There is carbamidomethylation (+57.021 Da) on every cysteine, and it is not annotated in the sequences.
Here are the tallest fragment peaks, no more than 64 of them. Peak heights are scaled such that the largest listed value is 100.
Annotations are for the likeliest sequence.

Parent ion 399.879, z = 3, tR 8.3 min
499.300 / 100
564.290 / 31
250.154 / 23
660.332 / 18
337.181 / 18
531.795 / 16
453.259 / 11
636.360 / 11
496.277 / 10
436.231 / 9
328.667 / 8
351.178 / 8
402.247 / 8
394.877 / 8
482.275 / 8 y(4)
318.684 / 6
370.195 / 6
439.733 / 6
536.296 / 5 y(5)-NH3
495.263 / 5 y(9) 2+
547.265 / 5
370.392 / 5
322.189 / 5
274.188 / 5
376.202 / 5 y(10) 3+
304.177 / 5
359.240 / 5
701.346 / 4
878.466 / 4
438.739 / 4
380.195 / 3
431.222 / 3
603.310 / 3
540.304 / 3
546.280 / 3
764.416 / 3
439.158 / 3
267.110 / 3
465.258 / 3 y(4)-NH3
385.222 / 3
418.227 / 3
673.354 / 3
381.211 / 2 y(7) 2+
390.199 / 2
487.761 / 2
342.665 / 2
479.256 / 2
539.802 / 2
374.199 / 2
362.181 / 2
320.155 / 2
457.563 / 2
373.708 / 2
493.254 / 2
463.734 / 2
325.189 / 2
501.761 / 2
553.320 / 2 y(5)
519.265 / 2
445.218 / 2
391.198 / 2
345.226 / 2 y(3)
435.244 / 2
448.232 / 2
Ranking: {"AHVEHAAHVAR": "high, 90%"}
Modified residues: none
Chemical formula: C51H80N20O14
Calculated mass: 1196.6163 Da
Explained intensity: 7%
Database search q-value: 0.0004
Protein: Cys/Met metabolism PLP-dependent enzyme (MXAN_1955, Q1DAY0)
Residues: 261-271
Protein's organism: Myxococcus xanthus
Order not shown by the fragments: V3-E4, H5-A6, V9-R11

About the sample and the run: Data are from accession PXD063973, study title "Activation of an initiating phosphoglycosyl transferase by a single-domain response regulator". The sample comes from Myxococcus xanthus DK 1622. Experimental condition: strain: DK1622 background; material: cells. The protein sample was treated with trypsin for digestion. Acquisition details: instrument Orbitrap Exploris 480, fragmentation HCD.